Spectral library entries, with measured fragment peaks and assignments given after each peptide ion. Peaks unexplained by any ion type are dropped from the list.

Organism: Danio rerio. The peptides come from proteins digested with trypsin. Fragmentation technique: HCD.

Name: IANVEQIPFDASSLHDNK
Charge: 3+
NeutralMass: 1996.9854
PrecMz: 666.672
peakList:
  - mass: 1343.663
    h: 0.060
    assignment: "y12"
  - mass: 1230.578
    h: 1.000
    assignment: "y11"
  - mass: 1213.559
    h: 0.094
    assignment: "y11-NH3"
  - mass: 1212.567
    h: 0.077
    assignment: "y11-H2O"
  - mass: 1133.525
    h: 0.152
    assignment: "y10"
  - mass: 986.456
    h: 0.223
    assignment: "y9"
  - mass: 871.430
    h: 0.153
    assignment: "y8"
  - mass: 800.391
    h: 0.125
    assignment: "y7"
  - mass: 713.360
    h: 0.083
    assignment: "y6"
  - mass: 655.344
    h: 0.094
    assignment: "b6"
  - mass: 638.317
    h: 0.060
    assignment: "b6-NH3"
  - mass: 626.330
    h: 0.046
    assignment: "y5"
  - mass: 615.793
    h: 0.323
    assignment: "y11++"
  - mass: 567.266
    h: 0.077
    assignment: "y10++"
  - mass: 513.243
    h: 0.162
    assignment: "y4"
  - mass: 471.219
    h: 0.071
    assignment: "internal-NVEQ"
  - mass: 414.199
    h: 0.050
    assignment: "internal-ANVE"
  - mass: 398.241
    h: 0.053
    assignment: "b4"
  - mass: 376.184
    h: 0.051
    assignment: "y3"
  - mass: 371.193
    h: 0.044
    assignment: "internal-EQI"
  - mass: 370.246
    h: 0.072
    assignment: "a4"
  - mass: 360.157
    h: 0.158
    assignment: "internal-PFD"
  - mass: 357.178
    h: 0.119
    assignment: "internal-VEQ"
  - mass: 343.162
    h: 0.067
    assignment: "internal-NVE"
  - mass: 299.172
    h: 0.237
    assignment: "b3"
  - mass: 285.157
    h: 0.048
    assignment: "internal-ANV"
  - mass: 261.157
    h: 0.098
    assignment: "y2"
  - mass: 258.109
    h: 0.268
    assignment: "internal-EQ"
  - mass: 245.128
    h: 0.051
    assignment: "internal-PF"
  - mass: 242.151
    h: 0.048
    assignment: "internal-QI"
  - mass: 240.099
    h: 0.124
    assignment: "internal-EQ-H2O"
  - mass: 217.134
    h: 0.140
    assignment: "internal-PF-CO"
  - mass: 214.156
    h: 0.092
    assignment: "internal-QI-CO"
  - mass: 214.119
    h: 0.122
    assignment: "internal-NV"
  - mass: 186.124
    h: 0.205
    assignment: "internal-NV-CO"
  - mass: 186.088
    h: 0.114
    assignment: "internal-AN"
  - mass: 185.129
    h: 0.254
    assignment: "b2"
  - mass: 157.134
    h: 0.228
    assignment: "a2"
Assignment confidence: 0.99

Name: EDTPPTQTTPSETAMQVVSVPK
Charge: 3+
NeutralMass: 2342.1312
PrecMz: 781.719
peakList:
  - mass: 1372.719
    h: 0.175
    assignment: "y13"
  - mass: 1275.664
    h: 0.067
    assignment: "y12"
  - mass: 1059.590
    h: 0.122
    assignment: "y10"
  - mass: 971.433
    h: 0.141
    assignment: "b9"
  - mass: 958.542
    h: 0.127
    assignment: "y9"
  - mass: 953.423
    h: 0.121
    assignment: "b9-H2O"
  - mass: 887.505
    h: 0.272
    assignment: "y8"
  - mass: 870.385
    h: 0.102
    assignment: "b8"
  - mass: 852.375
    h: 0.063
    assignment: "b8-H2O"
  - mass: 769.338
    h: 0.131
    assignment: "b7"
  - mass: 756.463
    h: 0.199
    assignment: "y7"
  - mass: 686.863
    h: 0.103
    assignment: "y13++"
  - mass: 628.404
    h: 0.199
    assignment: "y6"
  - mass: 626.318
    h: 0.158
    assignment: "internal-PPTQTT"
  - mass: 529.336
    h: 0.203
    assignment: "y5"
  - mass: 525.268
    h: 0.073
    assignment: "internal-PPTQT"
  - mass: 430.267
    h: 0.188
    assignment: "y4"
  - mass: 424.220
    h: 0.113
    assignment: "internal-PPTQ"
  - mass: 415.184
    h: 0.087
    assignment: "internal-TPSE"
  - mass: 346.125
    h: 0.082
    assignment: "b3"
  - mass: 343.235
    h: 0.105
    assignment: "y3"
  - mass: 328.115
    h: 0.124
    assignment: "b3-H2O"
  - mass: 314.135
    h: 0.098
    assignment: "internal-DTP"
  - mass: 296.161
    h: 0.082
    assignment: "internal-TPP"
  - mass: 296.125
    h: 0.114
    assignment: "internal-DTP-H2O"
  - mass: 260.107
    h: 0.123
    assignment: "internal-MQ"
  - mass: 245.077
    h: 0.189
    assignment: "b2"
  - mass: 244.166
    h: 1.000
    assignment: "y2"
  - mass: 227.067
    h: 0.118
    assignment: "b2-H2O"
  - mass: 226.156
    h: 0.122
    assignment: "y2-H2O"
  - mass: 217.082
    h: 0.076
    assignment: "a2"
  - mass: 185.093
    h: 0.139
    assignment: "internal-PS"
  - mass: 167.082
    h: 0.079
    assignment: "internal-PS-H2O"
Assignment confidence: 0.99